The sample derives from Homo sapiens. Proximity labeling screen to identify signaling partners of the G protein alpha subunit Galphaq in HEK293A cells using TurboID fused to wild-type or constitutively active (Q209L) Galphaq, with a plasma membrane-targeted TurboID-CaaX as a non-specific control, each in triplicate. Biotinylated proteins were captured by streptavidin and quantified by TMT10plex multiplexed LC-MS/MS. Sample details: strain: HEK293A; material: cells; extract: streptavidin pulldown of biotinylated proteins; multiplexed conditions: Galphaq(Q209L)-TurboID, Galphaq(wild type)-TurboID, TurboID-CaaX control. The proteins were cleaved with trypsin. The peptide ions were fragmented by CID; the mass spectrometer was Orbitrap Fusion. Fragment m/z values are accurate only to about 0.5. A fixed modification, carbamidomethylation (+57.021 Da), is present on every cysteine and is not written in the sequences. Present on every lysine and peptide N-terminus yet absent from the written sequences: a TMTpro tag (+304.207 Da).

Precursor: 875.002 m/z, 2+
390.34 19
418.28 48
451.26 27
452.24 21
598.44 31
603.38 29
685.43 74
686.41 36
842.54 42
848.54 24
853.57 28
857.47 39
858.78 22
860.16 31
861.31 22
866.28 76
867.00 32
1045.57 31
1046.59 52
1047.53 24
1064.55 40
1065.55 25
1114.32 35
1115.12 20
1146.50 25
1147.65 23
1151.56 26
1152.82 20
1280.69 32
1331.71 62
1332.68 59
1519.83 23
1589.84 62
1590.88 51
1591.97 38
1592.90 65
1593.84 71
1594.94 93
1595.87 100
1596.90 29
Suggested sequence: IGQTSSSVSFK
ID confidence: confident
Molecular formula: C65[13C]14H131N15[15N]4O24; Backbone bonds with an ion: 6 of 10; Source protein: Integrin alpha-2 (ITGA2, P17301); Taxon: Homo sapiens; Precursor neutral mass: 1747.989 Da; Order taken from the database: G2-Q3, S5-V8
Identified fragments:
390.34 19 a1
418.28 48 b1
451.26 27 y1
452.24 21 ?
598.44 31 y2
603.38 29 b3
685.43 74 y3
686.41 36 y3 M+1
842.54 42 ?
848.54 24 ?
853.57 28 y5-H2O
857.47 39 ?
858.78 22 ?
860.16 31 ?
861.31 22 ?
866.28 76 parent-H2O++
867.00 32 ?
1045.57 31 y7
1046.59 52 b8-H2O
1047.53 24 ?
1064.55 40 b8
1065.55 25 b8 M+1
1114.32 35 ?
1115.12 20 ?
1146.50 25 y8
1147.65 23 y8 M+1
1151.56 26 b9
1152.82 20 ?
1280.69 32 b10-H2O
1331.71 62 y10
1332.68 59 y10 M+1
1519.83 23 ?
1589.84 62 ?
1590.88 51 ?
1591.97 38 ?
1592.90 65 ?
1593.84 71 ?
1594.94 93 ?
1595.87 100 ?
1596.90 29 ?